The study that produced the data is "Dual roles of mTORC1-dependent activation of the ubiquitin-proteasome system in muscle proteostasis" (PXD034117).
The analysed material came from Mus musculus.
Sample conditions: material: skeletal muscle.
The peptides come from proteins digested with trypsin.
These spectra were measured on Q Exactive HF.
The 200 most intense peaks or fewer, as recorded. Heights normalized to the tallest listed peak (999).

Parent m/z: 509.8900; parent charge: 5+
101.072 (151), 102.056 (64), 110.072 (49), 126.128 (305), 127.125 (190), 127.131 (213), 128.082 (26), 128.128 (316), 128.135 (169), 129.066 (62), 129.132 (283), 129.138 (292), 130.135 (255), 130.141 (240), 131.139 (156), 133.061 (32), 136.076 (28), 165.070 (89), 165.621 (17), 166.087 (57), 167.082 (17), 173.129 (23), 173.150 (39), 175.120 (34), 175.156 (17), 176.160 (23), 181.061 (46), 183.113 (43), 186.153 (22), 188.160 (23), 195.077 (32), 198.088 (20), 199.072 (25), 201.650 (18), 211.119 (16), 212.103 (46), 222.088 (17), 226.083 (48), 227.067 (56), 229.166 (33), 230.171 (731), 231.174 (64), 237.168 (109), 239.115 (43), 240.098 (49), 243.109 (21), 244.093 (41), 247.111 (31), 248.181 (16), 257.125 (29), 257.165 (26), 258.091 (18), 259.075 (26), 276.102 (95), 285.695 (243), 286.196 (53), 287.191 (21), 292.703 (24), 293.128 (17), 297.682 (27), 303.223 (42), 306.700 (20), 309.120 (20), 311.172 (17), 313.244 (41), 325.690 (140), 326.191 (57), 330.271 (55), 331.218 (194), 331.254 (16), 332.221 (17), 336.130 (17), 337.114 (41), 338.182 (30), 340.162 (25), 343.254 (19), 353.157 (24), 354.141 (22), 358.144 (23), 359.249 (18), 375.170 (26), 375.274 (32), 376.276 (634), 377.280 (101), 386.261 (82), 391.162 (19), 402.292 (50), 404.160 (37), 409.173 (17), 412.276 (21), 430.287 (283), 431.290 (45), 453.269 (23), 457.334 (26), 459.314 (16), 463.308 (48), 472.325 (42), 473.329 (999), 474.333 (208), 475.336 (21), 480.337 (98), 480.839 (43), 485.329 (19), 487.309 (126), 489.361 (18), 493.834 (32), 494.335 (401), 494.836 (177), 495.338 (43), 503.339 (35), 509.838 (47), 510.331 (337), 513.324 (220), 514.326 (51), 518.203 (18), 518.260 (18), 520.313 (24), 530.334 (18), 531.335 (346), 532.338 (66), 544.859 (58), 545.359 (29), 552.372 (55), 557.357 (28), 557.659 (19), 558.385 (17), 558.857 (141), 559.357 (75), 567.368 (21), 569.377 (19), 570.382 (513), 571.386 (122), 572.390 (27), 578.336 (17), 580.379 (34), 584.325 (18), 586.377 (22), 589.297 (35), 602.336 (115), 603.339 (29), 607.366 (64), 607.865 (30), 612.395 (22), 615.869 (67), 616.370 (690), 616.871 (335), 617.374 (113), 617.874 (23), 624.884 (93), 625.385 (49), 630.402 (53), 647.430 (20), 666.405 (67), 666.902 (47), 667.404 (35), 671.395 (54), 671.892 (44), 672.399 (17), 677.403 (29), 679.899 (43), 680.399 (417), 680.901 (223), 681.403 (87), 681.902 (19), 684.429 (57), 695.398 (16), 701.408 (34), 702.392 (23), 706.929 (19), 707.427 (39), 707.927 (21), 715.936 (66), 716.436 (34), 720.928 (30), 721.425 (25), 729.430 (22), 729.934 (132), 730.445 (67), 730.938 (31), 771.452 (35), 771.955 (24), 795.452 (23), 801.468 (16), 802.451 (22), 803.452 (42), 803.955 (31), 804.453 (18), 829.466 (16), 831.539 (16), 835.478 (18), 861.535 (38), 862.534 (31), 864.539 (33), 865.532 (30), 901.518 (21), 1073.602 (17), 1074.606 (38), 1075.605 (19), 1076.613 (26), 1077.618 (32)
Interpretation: (tmt)-TVTVK(tmt)EDQVM(ox)QQNPPK(tmt)
Probability: 0.90
Elemental formula: C102[13C]12H192N25[15N]3O34S; Explained intensity: 75%; Bonds covered: 14 of 15; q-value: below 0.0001; Residues the ladder does not order: none
Explained peaks: imm. Q = 101.072 | imm. E = 102.056 | reporter = 126.128 | reporter = 127.125 | reporter = 127.131 | reporter = 128.128 | reporter = 128.135 | reporter = 129.132 | reporter = 129.138 | reporter = 130.135 | reporter = 130.141 | reporter = 131.139 | int(NP) = 212.103 | tag ion = 230.171 | tag ion iso1 = 231.174 | y2++ = 237.168 | int(QN) = 243.109 | int(DQ) = 244.093 | int(VM(ox)) = 247.111 | int(QQ) = 257.125 | int(M(ox)Q) = 276.102 | y3++ = 285.695 | y3++ iso1 = 286.196 | a1+ = 303.223 | b1+ = 331.218 | b1+ iso1 = 332.221 | int(QNP) = 340.162 | y1-NH3+ = 359.249 | int(QVM(ox)) = 375.170 | y1+ = 376.276 | y1+ iso1 = 377.280 | a2+ = 402.292 | int(M(ox)QQ) = 404.160 | b2-H2O+ = 412.276 | b2+ = 430.287 | b2+ iso1 = 431.290 | int(VK(tmt)) = 457.334 | int(K(tmt)E-CO) = 459.314 | y2+ = 473.329 | y2+ iso1 = 474.333 | y2+ iso2 = 475.336 | b5-H2O++ = 485.329 | int(K(tmt)E) = 487.309 | b5++ = 494.335 | b5++ iso1 = 494.836 | b5++ iso2 = 495.338 | a3+ = 503.339 | b3-H2O+ = 513.324 | b3-H2O+ iso1 = 514.326 | int(M(ox)QQN) = 518.203 | b3+ = 531.335 | b3+ iso1 = 532.338 | y3-H2O+ = 552.372 | int(TVK(tmt)) = 558.385 | b6++ = 558.857 | b6++ iso1 = 559.357 | y3+ = 570.382 | y3+ iso1 = 571.386 | y3+ iso2 = 572.390 | int(K(tmt)ED-H2O) = 584.325 | int(VK(tmt)E) = 586.377 | int(K(tmt)ED) = 602.336 | int(K(tmt)ED) iso1 = 603.339 | b7-H2O++ = 607.366 | b7-H2O++ iso1 = 607.865 | b4-H2O+ = 612.395 | b7++ = 616.370 | b7++ iso1 = 616.871 | b7++ iso2 = 617.374 | b7++ iso3 = 617.874 | b4+ = 630.402 | b8-H2O++ = 671.395 | b8-H2O++ iso1 = 671.892 | b8-H2O++ iso2 = 672.399 | b8++ = 680.399 | b8++ iso1 = 680.901 | b8++ iso2 = 681.403 | b8++ iso3 = 681.902 | y4+ = 684.429 | int(VK(tmt)ED) = 701.408 | b9-H2O++ = 720.928 | b9-H2O++ iso1 = 721.425 | b9++ = 729.934 | y5-NH3+ = 795.452 | b10++ = 803.452 | b10++ iso1 = 803.955 | b10++ iso2 = 804.453